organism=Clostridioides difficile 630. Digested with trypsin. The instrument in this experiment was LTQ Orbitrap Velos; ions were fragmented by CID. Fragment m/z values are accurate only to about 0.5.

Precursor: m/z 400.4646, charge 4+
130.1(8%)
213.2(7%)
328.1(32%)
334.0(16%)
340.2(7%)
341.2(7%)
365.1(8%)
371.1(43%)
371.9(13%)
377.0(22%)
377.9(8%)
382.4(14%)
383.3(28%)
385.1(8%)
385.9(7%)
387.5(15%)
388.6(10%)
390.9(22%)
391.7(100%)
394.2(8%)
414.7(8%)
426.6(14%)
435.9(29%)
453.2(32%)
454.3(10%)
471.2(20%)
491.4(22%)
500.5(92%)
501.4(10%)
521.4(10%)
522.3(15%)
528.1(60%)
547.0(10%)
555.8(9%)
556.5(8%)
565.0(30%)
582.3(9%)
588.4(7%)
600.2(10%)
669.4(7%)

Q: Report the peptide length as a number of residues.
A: 14 residues in total.

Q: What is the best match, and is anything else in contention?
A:
1) QNDLEEEIKGPAKK (prob. 0.99)

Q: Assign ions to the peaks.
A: y1-NH3 at 130.1, y3-H2O or y9-H2O+++ at 328.1, y9+++ at 334.0, b3-H2O at 340.2, y7++ at 371.1, y10+++ at 377.0, y11+++ at 414.7, y8++ at 435.9, y12+++ or b4-H2O at 453.2, b4 at 471.2, y9-H2O++ or y13+++ at 491.4, y9++ or y5 at 500.5, y10++ at 565.0, b5-H2O at 582.3, b5 at 600.2